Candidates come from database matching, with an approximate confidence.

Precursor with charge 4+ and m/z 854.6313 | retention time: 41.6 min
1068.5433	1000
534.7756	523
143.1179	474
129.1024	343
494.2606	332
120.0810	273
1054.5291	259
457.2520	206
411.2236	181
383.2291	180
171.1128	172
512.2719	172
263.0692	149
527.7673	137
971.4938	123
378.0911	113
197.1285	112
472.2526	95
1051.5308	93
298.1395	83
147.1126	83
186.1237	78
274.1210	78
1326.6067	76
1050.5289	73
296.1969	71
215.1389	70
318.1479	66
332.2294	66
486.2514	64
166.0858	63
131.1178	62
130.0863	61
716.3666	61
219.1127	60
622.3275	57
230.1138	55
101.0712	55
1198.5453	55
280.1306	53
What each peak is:
147.1126,y1 +K
332.2294,y3 +GK
1198.5453,y10
171.1128,b2 +AV
318.1479,b3 +M(+15.99)
129.1024,y1-H2O
130.0863,y1-NH3
143.1179,a2
120.0810,imm(F)
Suggested sequence: AVM(+15.99)DDFAAFVEKC(+57.02)C(+57.02)KADDKETC(+57.02)FAEEGKK - 60%
Neutral mass: 3414.496 Da

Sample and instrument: The sample originates from Homo sapiens. Primary blood mononuclear cells from several donors were inflammatory stimulated, and the secreted proteins in the supernatant were analysed. Digest: trypsin. Precursor fragmentation: HCD.